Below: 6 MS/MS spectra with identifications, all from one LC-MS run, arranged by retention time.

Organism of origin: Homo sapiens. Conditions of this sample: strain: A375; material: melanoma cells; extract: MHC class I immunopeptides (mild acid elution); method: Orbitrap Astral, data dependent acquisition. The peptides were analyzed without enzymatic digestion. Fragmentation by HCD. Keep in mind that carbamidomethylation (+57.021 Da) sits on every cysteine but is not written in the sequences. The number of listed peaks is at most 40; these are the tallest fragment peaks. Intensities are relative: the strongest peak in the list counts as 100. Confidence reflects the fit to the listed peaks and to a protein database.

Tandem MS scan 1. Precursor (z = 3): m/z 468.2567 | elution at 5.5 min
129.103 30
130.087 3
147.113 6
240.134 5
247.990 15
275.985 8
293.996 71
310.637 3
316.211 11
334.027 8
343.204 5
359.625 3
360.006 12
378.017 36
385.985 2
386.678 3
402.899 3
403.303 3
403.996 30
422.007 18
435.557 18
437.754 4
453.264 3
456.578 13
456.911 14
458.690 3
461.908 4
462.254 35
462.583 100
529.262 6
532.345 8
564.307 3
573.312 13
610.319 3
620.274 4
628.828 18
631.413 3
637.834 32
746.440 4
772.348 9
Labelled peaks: {"y1": 147.113, "y3": 403.303, "y4": 532.345, "y5": 631.413, "y5(2+)": 316.211, "y6": 746.440, "y7(2+)": 437.754, "y10(2+)": 573.312, "y11(2+)": 637.834, "b5": 529.262, "b7": 772.348, "b7(2+)": 386.678, "b11(2+)": 628.828, "y1-H2O": 129.103, "y1-NH3": 130.087, "y10-H2O(2+)": 564.307, "b2-H2O": 240.134, "parent-H2O(3+)": 462.254, "parent-NH3(3+)": 462.583}
Ranked matches:
#1 KEAAEQDVEKKK (0.99)
PTMs: none; Explained intensity: 52%; Protein: Large ribosomal subunit protein eL13 (RPL13, P26373); Residues whose order the peaks leave open: A3-E5

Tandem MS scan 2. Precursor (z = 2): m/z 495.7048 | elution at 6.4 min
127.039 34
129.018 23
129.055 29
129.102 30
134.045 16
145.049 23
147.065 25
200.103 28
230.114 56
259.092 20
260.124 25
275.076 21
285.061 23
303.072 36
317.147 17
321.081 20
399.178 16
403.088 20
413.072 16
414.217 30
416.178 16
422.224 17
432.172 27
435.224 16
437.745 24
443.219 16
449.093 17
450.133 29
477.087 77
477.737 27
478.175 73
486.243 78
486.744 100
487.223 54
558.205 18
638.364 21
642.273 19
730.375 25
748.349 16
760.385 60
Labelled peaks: {"y1": 134.045, "y4": 478.175, "b2": 200.103, "b4": 416.178, "b6": 642.273, "y5-NH3": 558.205}
Ranked matches:
#1 AQTDPETND (0.90)
PTMs: none; Explained intensity: 14%; Protein: Chromatin target of PRMT1 protein (CHTOP, Q9Y3Y2); Residues whose order the peaks leave open: A1-Q2, T3-D4, T7-N8

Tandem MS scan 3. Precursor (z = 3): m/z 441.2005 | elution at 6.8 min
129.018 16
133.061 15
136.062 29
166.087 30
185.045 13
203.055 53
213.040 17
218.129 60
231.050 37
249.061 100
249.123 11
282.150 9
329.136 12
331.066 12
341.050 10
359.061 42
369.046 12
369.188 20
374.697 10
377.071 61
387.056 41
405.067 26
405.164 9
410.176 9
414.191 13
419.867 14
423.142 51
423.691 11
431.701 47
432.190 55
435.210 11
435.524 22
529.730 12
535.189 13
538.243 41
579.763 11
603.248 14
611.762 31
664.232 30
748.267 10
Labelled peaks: {"y1": 133.061, "y9(2+)": 538.243, "y10(2+)": 611.762, "y9-NH3(2+)": 529.730, "y10-CH4SO(2+)": 579.763, "y10-NH3(2+)": 603.248, "parent-CH4SO(3+)": 419.867, "parent-H2O(3+)": 435.210, "parent-NH3(3+)": 435.524}
Ranked matches:
#1 VM(ox)GVNHEKYDN (0.90)
PTMs: oxidation on M2; Explained intensity: 16%; Protein: Glyceraldehyde-3-phosphate dehydrogenase (GAPDH, P04406); Residues whose order the peaks leave open: G3-D10

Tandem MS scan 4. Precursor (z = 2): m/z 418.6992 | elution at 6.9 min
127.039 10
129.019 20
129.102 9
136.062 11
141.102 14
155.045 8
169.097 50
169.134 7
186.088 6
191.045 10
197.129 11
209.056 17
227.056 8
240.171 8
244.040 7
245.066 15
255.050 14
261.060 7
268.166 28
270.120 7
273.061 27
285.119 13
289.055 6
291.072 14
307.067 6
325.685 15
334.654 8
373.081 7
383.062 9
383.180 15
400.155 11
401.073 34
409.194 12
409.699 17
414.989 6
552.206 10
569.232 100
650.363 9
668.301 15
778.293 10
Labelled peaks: {"y2": 270.120, "y5": 569.232, "y5(2+)": 285.119, "y6": 668.301, "y6(2+)": 334.654, "y7(2+)": 383.180, "b2": 169.097, "b3": 268.166, "y5-NH3": 552.206, "a2": 141.102, "a3": 240.171, "int PV-CO": 169.134, "int PV": 197.129}
Ranked matches:
#1 APVPSDNH (0.99)
PTMs: none; Explained intensity: 47%; Protein: Apolipoprotein E (APOE, P02649); Residues whose order the peaks leave open: P4-D6, N7-H8

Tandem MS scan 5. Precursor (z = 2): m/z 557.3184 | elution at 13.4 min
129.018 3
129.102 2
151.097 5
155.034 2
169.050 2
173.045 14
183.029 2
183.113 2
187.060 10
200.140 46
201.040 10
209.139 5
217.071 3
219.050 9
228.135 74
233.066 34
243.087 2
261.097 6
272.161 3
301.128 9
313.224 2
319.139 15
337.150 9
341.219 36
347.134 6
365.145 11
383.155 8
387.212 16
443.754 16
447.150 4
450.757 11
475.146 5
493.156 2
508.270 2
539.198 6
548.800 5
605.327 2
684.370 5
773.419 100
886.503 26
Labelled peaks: {"y7": 605.327, "y9": 773.419, "y9(2+)": 387.212, "y10": 886.503, "y10(2+)": 443.754, "b2": 228.135, "b3": 341.219, "y3-NH3": 272.161, "a2": 200.140, "a3": 313.224, "parent-NH3(2+)": 548.800}
Ranked matches:
#1 NIIPASTGAAKA (0.90)
PTMs: none; Explained intensity: 61%; Residues whose order the peaks leave open: N1-I2, P4-A5, S6-A12

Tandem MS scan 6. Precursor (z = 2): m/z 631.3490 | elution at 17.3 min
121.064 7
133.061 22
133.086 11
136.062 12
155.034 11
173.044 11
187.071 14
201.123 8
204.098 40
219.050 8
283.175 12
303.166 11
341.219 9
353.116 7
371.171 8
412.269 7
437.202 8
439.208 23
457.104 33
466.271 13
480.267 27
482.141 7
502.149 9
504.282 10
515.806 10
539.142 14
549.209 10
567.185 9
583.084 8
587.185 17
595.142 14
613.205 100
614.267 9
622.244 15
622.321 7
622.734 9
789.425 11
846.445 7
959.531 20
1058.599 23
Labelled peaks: {"y1": 133.061, "y2": 204.098, "y3": 303.166, "b7": 789.425, "b8": 846.445, "b9": 959.531, "b9(2+)": 480.267, "b10": 1058.599, "y2-NH3": 187.071, "int AGLV": 341.219}
Ranked matches:
#1 YANKQLAGLVAN (0.90)
PTMs: none; Explained intensity: 30%; Protein: Alpha-N-acetylglucosaminidase (NAGLU, P54802); Residues whose order the peaks leave open: Y1-A7